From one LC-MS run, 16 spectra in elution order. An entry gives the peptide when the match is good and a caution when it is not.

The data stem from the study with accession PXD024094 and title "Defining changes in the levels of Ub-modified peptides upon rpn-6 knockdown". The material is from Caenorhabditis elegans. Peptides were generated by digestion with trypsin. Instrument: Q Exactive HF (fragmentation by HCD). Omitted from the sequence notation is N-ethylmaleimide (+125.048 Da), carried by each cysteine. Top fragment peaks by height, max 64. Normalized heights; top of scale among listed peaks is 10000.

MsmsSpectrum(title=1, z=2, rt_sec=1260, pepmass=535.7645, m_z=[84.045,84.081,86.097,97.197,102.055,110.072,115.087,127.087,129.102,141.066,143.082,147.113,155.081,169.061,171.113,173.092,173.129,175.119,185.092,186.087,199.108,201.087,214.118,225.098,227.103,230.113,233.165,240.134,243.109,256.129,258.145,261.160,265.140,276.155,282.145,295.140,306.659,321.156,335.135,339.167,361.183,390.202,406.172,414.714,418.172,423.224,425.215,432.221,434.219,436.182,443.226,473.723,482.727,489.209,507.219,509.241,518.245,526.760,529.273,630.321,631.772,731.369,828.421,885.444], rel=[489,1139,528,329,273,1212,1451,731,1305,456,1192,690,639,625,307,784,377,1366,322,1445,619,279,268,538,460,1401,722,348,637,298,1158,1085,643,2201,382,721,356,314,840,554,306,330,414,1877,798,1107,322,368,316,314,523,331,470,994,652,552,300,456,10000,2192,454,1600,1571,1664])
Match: ANGPTTPAADR
Confidence: near certain, 99%
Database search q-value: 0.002
Precursor neutral mass: 1069.514 Da
Peak assignments: internal-AA-CO 115.087, internal-GP-CO 127.087, internal-AA 143.082, internal-GP 155.081, b2-NH3+ 169.061, internal-PT-CO 171.113, y1+ 175.119, b2+ 186.087, internal-PT 199.108, b3-H2O+ 225.098, internal-PAA 240.134, b3+ 243.109, internal-GPT 256.129, y5++ 265.140, y6-H2O++ 306.659, y3+ 361.183, y8++ 414.714, y4+ 432.221, y9-H2O++ 434.219, y9++ 443.226, p-H2O++ 526.760, y5+ 529.273, y6+ 630.321, y7+ 731.369, y8+ 828.421, y9+ 885.444

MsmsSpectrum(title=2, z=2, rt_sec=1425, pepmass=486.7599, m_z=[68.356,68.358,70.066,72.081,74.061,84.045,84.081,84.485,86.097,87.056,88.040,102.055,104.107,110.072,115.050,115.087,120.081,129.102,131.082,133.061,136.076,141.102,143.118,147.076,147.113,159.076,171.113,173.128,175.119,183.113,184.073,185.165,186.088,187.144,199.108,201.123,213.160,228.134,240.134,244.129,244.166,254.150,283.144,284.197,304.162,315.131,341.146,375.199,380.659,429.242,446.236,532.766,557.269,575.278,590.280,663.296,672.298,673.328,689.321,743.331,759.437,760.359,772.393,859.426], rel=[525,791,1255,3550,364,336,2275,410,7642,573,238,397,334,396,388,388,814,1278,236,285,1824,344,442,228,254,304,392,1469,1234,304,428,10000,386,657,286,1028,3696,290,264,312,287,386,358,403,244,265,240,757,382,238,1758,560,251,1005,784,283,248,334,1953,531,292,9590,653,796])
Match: LVANEAAER
Confidence: near certain, 99%
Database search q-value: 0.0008
Precursor neutral mass: 971.505 Da
Peak assignments: imm(V) 72.081, imm(E-H2O) 84.045, imm(L/I) 86.097, imm(N) 87.056, imm(E) 102.055, internal-VA-CO 143.118, internal-VA 171.113, y1+ 175.119, a2+ 185.165, internal-AN 186.088, b2+ 213.160, b3+ 284.197, y2+ 304.162, internal-ANE 315.131, y3+ 375.199, y4+ 446.236, y5-H2O+ 557.269, y5+ 575.278, y6-NH3+ 672.298, y6+ 689.321, y7-NH3+ 743.331, y7+ 760.359, y8+ 859.426

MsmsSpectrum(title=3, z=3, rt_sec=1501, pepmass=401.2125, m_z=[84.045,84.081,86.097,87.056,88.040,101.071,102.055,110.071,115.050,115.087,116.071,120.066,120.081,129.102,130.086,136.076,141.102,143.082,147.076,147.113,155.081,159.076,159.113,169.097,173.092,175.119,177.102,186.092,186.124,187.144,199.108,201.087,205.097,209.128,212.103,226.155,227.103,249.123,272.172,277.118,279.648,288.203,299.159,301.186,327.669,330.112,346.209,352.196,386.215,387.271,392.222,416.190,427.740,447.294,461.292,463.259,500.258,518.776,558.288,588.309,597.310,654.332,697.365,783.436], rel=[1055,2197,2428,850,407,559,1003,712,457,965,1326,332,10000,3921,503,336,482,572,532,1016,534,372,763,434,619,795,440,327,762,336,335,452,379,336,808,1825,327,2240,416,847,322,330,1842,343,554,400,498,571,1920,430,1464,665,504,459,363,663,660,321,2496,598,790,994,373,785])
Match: FEAAPKPDAQK
Confidence: near certain, 99%
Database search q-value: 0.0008
Precursor neutral mass: 1200.616 Da
Peak assignments: imm(E-H2O) 84.045, imm(K-NH3) 84.081, imm(D) 88.040, imm(Q) 101.071, imm(E) 102.055, imm(F) 120.081, y1-H2O+ 129.102, y1-NH3+ 130.086, y1+ 147.113, a2+ 249.123, b2+ 277.118, y5++ 279.648, y3+ 346.209, y7++ 392.222, y8++ 427.740, y9++ 463.259, y10-H2O++ 518.776, y5+ 558.288, y7+ 783.436

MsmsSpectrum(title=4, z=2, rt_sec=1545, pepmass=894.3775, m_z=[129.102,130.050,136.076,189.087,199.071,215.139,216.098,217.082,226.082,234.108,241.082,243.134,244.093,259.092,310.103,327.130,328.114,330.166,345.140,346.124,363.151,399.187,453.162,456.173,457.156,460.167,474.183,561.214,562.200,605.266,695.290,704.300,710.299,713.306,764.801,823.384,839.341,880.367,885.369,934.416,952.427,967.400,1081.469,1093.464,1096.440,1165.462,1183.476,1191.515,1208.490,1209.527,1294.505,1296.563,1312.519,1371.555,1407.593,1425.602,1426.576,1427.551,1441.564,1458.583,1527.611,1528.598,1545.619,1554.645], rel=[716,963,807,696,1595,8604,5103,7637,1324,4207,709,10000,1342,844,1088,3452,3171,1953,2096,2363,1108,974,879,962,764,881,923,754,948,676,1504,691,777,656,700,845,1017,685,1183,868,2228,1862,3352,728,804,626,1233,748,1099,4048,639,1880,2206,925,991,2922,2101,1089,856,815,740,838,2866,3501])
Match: IESSYDKEEQSEENT
Confidence: near certain, 99%
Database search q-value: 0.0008
Precursor neutral mass: 1786.740 Da
Peak assignments: imm(Y) 136.076, a2+ 215.139, y2-H2O+ 216.098, y2-NH3+ 217.082, internal-EN-H2O 226.082, y2+ 234.108, internal-EE-H2O 241.082, b2+ 243.134, internal-EN 244.093, internal-EE 259.092, b3+ 330.166, y3-H2O+ 345.140, y3-NH3+ 346.124, y3+ 363.151, b4-H2O+ 399.187, internal-SSYD 453.162, internal-SEEN 460.167, y4-H2O+ 474.183, y5-H2O+ 561.214, y5-NH3+ 562.200, b10++ 605.266, b6+ 695.290, b12-H2O++ 704.300, b12++ 713.306, y13-NH3++ 764.801, b7+ 823.384, p-H2O++ 885.369, b8-H2O+ 934.416, b8+ 952.427, b9+ 1081.469, y9+ 1093.464, b10-H2O+ 1191.515, y10+ 1208.490, b10+ 1209.527, b11+ 1296.563, y11+ 1371.555, b12-H2O+ 1407.593, b12+ 1425.602, y12-NH3+ 1441.564, y12+ 1458.583, y13-H2O+ 1527.611, y13-NH3+ 1528.598, y13+ 1545.619, b13+ 1554.645

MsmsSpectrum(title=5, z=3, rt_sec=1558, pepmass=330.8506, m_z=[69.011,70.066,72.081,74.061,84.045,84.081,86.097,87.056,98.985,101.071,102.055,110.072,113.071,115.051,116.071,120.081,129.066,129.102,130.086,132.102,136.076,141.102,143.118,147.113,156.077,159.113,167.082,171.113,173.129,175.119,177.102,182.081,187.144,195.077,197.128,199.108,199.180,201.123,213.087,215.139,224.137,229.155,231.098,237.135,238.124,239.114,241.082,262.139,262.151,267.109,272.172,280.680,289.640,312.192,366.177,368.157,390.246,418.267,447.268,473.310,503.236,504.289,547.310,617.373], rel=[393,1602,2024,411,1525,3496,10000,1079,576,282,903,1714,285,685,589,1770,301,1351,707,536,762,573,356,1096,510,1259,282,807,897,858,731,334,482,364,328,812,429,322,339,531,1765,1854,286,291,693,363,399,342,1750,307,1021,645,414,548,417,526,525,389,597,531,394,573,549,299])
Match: HEVHLIDK
Confidence: toss-up, 40%
Close rivals: another sequence or form, toss-up, 60%
Precursor neutral mass: 989.530 Da
Peak assignments: imm(V) 72.081, y1++ 74.061, imm(E-H2O) 84.045, imm(K-NH3) 84.081, imm(L/I) 86.097, imm(E) 102.055, imm(H) 110.072, y1-H2O+ 129.102, y1-NH3+ 130.086, y1+ 147.113, a2+ 239.114, y2+ 262.139, b2+ 267.109, b3+ 366.177, b4+ 503.236

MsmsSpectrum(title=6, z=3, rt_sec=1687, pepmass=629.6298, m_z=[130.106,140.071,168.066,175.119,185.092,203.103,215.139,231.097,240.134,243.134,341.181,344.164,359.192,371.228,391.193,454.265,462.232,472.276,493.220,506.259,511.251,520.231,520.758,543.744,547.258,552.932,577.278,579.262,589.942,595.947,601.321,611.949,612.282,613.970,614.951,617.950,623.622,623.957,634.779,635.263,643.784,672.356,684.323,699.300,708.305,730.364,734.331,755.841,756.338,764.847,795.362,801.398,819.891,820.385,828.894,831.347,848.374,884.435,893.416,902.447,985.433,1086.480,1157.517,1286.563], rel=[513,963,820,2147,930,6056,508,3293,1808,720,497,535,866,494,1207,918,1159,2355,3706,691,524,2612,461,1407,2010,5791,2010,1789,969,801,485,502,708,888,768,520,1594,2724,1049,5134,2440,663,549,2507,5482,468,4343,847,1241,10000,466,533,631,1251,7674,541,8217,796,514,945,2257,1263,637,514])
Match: TEKLEEATHNVDESER
Confidence: near certain, 99%
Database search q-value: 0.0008
Precursor neutral mass: 1885.868 Da
Peak assignments: y1+ 175.119, a2+ 203.103, internal-LE-CO 215.139, b2+ 231.097, internal-LE 243.134, b3-H2O+ 341.181, b3+ 359.192, internal-EKL 371.228, y3+ 391.193, b4-H2O+ 454.265, b4+ 472.276, y8++ 493.220, b9-H2O++ 511.251, y4+ 520.231, y9++ 543.744, y14+++ 552.932, b10++ 577.278, y10++ 579.262, y15+++ 595.947, b5+ 601.321, p-H2O+++ 623.622, p-NH3+++ 623.957, y11-H2O++ 634.779, y5+ 635.263, y11++ 643.784, b12++ 684.323, y12-H2O++ 699.300, y12++ 708.305, b6+ 730.364, y6+ 734.331, y13-H2O++ 755.841, y13-NH3++ 756.338, y13++ 764.847, b7+ 801.398, y14-H2O++ 819.891, y14-NH3++ 820.385, y14++ 828.894, y7-NH3+ 831.347, y7+ 848.374, b8-H2O+ 884.435, y15++ 893.416, b8+ 902.447, y8+ 985.433, y9+ 1086.480, y10+ 1157.517, y11+ 1286.563

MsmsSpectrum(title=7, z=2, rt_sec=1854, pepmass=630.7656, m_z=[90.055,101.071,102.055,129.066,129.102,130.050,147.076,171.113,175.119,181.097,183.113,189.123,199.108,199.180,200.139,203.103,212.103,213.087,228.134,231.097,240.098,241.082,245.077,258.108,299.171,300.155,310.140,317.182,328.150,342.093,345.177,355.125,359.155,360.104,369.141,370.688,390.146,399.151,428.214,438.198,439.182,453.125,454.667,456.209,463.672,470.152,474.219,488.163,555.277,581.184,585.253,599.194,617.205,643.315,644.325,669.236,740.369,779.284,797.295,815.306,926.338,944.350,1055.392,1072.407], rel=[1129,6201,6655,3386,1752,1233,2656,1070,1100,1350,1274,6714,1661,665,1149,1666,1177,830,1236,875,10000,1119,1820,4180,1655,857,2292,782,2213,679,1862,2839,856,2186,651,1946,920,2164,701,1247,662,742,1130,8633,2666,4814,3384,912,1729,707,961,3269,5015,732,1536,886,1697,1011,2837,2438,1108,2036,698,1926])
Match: EQDDEPTEQVA
Confidence: near certain, 99%
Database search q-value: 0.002
Precursor neutral mass: 1259.517 Da
Peak assignments: y1+ 90.055, imm(Q) 101.071, a1+ 102.055, y2-H2O+ 171.113, internal-PT-H2O 181.097, y2+ 189.123, internal-PT 199.108, internal-QV-CO 200.139, internal-TE-CO 203.103, internal-TE-H2O 213.087, internal-QV 228.134, internal-TE 231.097, b2-H2O+ 240.098, b2-NH3+ 241.082, internal-DE 245.077, b2+ 258.108, y3-H2O+ 299.171, y3-NH3+ 300.155, internal-EPT-H2O 310.140, y3+ 317.182, internal-EPT 328.150, internal-DDE-H2O 342.093, b3-H2O+ 355.125, internal-TEQ 359.155, internal-DDE 360.104, y4-H2O+ 428.214, internal-PTEQ 456.209, b4-H2O+ 470.152, b4+ 488.163, internal-PTEQV 555.277, b5-H2O+ 599.194, b5+ 617.205, y6+ 644.325, b7-H2O+ 797.295, b7+ 815.306, b8-H2O+ 926.338, b8+ 944.350, b9+ 1072.407

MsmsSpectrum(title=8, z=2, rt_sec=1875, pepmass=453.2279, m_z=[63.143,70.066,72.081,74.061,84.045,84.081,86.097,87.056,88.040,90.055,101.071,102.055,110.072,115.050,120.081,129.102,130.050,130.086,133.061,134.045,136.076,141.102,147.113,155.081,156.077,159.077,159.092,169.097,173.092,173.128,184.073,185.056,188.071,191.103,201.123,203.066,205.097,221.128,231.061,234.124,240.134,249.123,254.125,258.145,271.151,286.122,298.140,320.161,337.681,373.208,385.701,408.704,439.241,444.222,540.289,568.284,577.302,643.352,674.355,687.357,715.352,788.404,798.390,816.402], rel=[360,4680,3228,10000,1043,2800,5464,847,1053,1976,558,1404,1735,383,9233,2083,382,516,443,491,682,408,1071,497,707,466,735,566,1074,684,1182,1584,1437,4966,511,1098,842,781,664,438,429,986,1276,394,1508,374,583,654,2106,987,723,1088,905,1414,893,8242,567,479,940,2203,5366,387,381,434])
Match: NRPAEFTA
Confidence: near certain, 98%
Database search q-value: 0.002
Precursor neutral mass: 904.441 Da
Peak assignments: imm(P) 70.066, imm(T) 74.061, imm(E-H2O) 84.045, a1+ 87.056, y1+ 90.055, imm(E) 102.055, imm(F) 120.081, internal-PA-CO 141.102, internal-PA 169.097, y2-H2O+ 173.092, y2+ 191.103, internal-FT-CO 221.128, internal-FT 249.123, b2-NH3+ 254.125, b2+ 271.151, internal-PAE 298.140, y3-H2O+ 320.161, b7++ 408.704, b4+ 439.241, p-H2O++ 444.222, a5+ 540.289, b5+ 568.284, a6+ 687.357, b6+ 715.352, a7+ 788.404, b7-H2O+ 798.390, b7+ 816.402

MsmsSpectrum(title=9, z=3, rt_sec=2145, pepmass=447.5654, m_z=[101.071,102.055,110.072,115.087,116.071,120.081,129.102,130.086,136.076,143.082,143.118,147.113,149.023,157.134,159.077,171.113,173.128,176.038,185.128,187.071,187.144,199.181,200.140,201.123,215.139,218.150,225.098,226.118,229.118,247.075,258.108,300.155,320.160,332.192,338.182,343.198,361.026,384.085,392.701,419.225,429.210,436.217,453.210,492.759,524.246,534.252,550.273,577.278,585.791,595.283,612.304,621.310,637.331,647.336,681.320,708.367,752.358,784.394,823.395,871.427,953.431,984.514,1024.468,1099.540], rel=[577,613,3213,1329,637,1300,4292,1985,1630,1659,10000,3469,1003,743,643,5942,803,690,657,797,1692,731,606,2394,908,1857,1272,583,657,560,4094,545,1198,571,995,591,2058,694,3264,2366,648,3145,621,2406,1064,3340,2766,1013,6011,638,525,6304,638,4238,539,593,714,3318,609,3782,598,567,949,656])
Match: VAADLSHIDSNAK
Confidence: near certain, 99%
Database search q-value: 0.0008
Precursor neutral mass: 1339.674 Da
Peak assignments: imm(H) 110.072, internal-AA-CO 115.087, y1-H2O+ 129.102, y1-NH3+ 130.086, internal-AA 143.082, a2+ 143.118, y1+ 147.113, internal-AD-CO 159.077, b2+ 171.113, internal-AD 187.071, y2-H2O+ 200.140, y2-NH3+ 201.123, y2+ 218.150, internal-SH 225.098, internal-DL 229.118, internal-AAD 258.108, internal-ADL 300.155, y3+ 332.192, internal-LSH 338.182, y7++ 392.701, y4+ 419.225, y8++ 436.217, internal-DLSH 453.210, y9++ 492.759, y5+ 534.252, y10++ 550.273, y11-NH3++ 577.278, y11++ 585.791, y12-H2O++ 612.304, y12++ 621.310, y6+ 647.336, y7+ 784.394, y8+ 871.427, y9+ 984.514, y10+ 1099.540

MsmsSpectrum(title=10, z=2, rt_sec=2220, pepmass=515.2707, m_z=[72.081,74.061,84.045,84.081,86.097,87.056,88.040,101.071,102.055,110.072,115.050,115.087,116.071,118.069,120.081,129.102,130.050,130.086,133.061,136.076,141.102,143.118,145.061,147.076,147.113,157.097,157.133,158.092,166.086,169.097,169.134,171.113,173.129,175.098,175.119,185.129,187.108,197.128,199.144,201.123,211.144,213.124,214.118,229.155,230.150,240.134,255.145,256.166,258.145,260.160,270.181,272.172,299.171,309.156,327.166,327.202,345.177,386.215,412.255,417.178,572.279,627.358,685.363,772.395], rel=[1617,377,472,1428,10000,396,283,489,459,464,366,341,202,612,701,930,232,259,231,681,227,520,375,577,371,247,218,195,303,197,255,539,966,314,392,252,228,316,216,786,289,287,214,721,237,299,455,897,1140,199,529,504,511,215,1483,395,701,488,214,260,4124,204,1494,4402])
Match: SGISIGENPR
Confidence: near certain, 99%
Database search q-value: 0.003
Precursor neutral mass: 1028.527 Da
Peak assignments: imm(E-H2O) 84.045, imm(L/I) 86.097, imm(N) 87.056, imm(E) 102.055, internal-GI-CO 143.118, b2+ 145.061, y1-NH3+ 158.092, internal-GI 171.113, internal-IS-CO 173.129, y1+ 175.119, internal-IS 201.123, a3+ 230.150, b3-H2O+ 240.134, y2-NH3+ 255.145, b3+ 258.145, y2+ 272.172, b4-H2O+ 327.166, b4+ 345.177, y3+ 386.215, y5+ 572.279, y6+ 685.363, y7+ 772.395

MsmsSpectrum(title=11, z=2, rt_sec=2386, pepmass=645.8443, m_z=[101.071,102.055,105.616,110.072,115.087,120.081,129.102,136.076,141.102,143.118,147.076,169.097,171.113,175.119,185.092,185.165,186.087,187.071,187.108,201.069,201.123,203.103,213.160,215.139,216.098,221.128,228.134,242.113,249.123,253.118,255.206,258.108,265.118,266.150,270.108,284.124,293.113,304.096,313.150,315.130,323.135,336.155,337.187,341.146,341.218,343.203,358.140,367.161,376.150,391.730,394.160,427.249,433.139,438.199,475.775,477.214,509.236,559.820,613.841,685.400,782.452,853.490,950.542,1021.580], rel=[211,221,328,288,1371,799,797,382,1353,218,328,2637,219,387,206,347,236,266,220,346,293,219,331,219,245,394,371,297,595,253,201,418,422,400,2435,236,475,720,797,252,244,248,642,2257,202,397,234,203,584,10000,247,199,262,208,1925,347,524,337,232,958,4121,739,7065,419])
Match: GDPAPAPPAAGTIR
Confidence: near certain, 99%
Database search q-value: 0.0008
Precursor neutral mass: 1289.674 Da
Peak assignments: internal-PA-CO 141.102, internal-PA 169.097, y1+ 175.119, internal-TI 215.139, a3+ 242.113, internal-PAP 266.150, b3+ 270.108, internal-DPA 284.124, a4+ 313.150, b4-H2O+ 323.135, internal-PAPA 337.187, b4+ 341.146, y7++ 343.203, y8++ 391.730, y9++ 427.249, b5+ 438.199, y10++ 475.775, b6+ 509.236, y12++ 559.820, y7+ 685.400, y8+ 782.452, y9+ 853.490, y10+ 950.542, y11+ 1021.580

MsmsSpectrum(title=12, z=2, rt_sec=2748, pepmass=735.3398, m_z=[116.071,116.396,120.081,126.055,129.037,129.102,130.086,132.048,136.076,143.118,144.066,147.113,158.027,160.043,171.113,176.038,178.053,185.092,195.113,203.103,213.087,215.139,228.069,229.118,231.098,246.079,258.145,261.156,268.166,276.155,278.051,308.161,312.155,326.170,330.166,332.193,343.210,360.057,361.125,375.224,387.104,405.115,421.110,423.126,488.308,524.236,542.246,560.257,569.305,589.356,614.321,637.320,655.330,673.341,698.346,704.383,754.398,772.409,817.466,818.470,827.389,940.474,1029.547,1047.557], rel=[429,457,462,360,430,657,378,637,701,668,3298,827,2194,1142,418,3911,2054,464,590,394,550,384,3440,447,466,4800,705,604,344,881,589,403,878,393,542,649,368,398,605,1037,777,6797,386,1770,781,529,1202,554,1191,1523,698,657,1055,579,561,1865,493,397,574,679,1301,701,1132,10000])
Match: GLDDEIEEPEPAR
Confidence: likely, 75%
Close rivals: another sequence or form, long shot, 25%
Precursor neutral mass: 1468.665 Da
Peak assignments: a2+ 143.118, b2+ 171.113, a3+ 258.145, y3+ 343.210, y5+ 569.305, y6+ 698.346, y7+ 827.389, y8+ 940.474

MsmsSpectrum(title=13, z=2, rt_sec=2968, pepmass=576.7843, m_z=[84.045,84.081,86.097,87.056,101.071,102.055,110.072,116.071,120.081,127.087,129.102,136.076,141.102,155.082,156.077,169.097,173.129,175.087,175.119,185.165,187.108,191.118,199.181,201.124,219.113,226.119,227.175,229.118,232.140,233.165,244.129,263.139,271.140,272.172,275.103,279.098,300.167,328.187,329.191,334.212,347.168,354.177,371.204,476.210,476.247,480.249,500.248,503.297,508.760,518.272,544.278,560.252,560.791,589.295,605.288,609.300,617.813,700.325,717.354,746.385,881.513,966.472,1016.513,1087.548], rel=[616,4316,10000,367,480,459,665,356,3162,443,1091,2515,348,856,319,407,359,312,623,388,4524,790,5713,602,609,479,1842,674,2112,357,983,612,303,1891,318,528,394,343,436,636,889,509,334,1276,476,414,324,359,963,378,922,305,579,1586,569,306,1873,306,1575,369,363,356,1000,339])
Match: unidentified
Precursor neutral mass: 1151.554 Da

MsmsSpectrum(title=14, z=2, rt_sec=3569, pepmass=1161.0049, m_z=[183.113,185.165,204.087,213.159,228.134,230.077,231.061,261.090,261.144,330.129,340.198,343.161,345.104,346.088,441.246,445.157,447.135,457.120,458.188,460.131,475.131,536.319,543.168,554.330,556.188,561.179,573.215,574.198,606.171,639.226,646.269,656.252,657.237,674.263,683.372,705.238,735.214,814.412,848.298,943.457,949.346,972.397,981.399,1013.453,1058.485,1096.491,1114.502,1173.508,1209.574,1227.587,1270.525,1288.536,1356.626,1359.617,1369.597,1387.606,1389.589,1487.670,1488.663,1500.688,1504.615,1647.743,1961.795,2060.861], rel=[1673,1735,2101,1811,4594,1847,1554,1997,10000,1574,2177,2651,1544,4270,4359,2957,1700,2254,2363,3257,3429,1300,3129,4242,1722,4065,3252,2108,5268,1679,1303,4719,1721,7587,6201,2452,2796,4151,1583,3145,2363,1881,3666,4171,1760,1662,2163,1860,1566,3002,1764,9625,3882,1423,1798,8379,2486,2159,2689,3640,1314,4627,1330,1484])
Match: INDDDTPK[GG]TLEMEDDDVIE
Confidence: near certain, 99%
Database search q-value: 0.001
Precursor neutral mass: 2319.995 Da
Peak assignments: b2+ 228.134, y2+ 261.144, internal-DDV 330.129, b3+ 343.161, internal-NDD 345.104, internal-DDD 346.088, internal-TPK[GG] 441.246, internal-DDDV 445.157, internal-DDDT 447.135, b4+ 458.188, internal-NDDD 460.131, internal-EDDD 475.131, internal-PK[GG]TL 554.330, b5-NH3+ 556.188, b5+ 573.215, a6+ 646.269, b6-H2O+ 656.252, b6-NH3+ 657.237, b6+ 674.263, internal-PK[GG]TLE 683.372, internal-PK[GG]TLEM 814.412, b16-H2O++ 972.397, b16++ 981.399, b8+ 1013.453, b9-H2O+ 1096.491, b9+ 1114.502, b10-H2O+ 1209.574, b10+ 1227.587, b11+ 1356.626, b12+ 1487.670, b12+ iso1 1488.663, y13+ 1647.743, b16+ 1961.795, b17+ 2060.861

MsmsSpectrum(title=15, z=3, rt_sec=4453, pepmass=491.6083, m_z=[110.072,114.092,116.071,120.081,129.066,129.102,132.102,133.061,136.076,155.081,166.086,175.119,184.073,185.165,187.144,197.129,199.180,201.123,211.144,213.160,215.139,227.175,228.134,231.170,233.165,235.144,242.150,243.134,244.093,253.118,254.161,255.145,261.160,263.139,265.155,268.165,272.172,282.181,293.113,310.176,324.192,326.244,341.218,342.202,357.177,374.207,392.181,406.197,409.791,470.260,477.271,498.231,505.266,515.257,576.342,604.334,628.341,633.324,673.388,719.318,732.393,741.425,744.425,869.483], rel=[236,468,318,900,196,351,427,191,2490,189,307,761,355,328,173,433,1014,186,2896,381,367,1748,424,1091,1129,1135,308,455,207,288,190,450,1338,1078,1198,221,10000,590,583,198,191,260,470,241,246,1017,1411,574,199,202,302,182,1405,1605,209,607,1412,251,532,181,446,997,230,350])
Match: VYELVQLIQDPR
Confidence: toss-up, 50%
Close rivals: VYELVQIIQDPR, toss-up, 50%
The I/L forms fit the peaks equally well.
Precursor neutral mass: 1471.803 Da
Peak assignments under the best match: imm(Y) 136.076, y1+ 175.119, internal-LV-CO 185.165, internal-LI-CO 199.180, internal-LV 213.160, internal-EL-CO 215.139, internal-LI 227.175, internal-VQ 228.134, a2+ 235.144, internal-QL 242.150, internal-EL 243.134, internal-QD 244.093, y2-H2O+ 254.161, y2-NH3+ 255.145, b2+ 263.139, y2+ 272.172, internal-YE 293.113, internal-ELV-H2O 324.192, internal-LVQ 341.218, internal-ELV 342.202, internal-IQD 357.177, b3+ 392.181, internal-YEL 406.197, internal-ELVQ 470.260, a4+ 477.271, y4-NH3+ 498.231, b4+ 505.266, y4+ 515.257, a5+ 576.342, b5+ 604.334, y5+ 628.341, b6+ 732.393, y6+ 741.425, y7+ 869.483

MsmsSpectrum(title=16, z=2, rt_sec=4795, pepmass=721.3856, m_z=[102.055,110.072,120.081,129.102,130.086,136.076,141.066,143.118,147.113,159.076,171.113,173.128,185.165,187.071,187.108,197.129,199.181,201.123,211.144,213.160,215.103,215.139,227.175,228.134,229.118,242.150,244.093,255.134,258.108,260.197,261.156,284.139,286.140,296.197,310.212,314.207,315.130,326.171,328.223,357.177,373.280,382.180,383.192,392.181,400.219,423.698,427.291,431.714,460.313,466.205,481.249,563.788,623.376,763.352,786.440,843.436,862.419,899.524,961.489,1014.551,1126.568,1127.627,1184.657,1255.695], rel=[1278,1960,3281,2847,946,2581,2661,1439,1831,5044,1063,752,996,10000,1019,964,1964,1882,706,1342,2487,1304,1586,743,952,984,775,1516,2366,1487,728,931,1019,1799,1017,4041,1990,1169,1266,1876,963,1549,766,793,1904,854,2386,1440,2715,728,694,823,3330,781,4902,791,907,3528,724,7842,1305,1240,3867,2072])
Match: GEAGLDLYYSLLK
Confidence: near certain, 99%
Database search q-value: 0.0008
Precursor neutral mass: 1440.757 Da
Peak assignments: imm(E) 102.055, y1-H2O+ 129.102, y1-NH3+ 130.086, imm(Y) 136.076, internal-GL-CO 143.118, y1+ 147.113, a2+ 159.076, internal-GL 171.113, internal-SL-CO 173.128, b2+ 187.071, internal-LL-CO 199.181, internal-SL 201.123, internal-LL 227.175, internal-LD 229.118, internal-AGL 242.150, b3+ 258.108, y2+ 260.197, internal-GLD 286.140, internal-SLL-H2O 296.197, internal-SLL 314.207, b4+ 315.130, internal-AGLD 357.177, y3+ 373.280, internal-DLY 392.181, y4+ 460.313, y5+ 623.376, y6+ 786.440, y7+ 899.524, y8+ 1014.551, y9+ 1127.627, y10+ 1184.657, y11+ 1255.695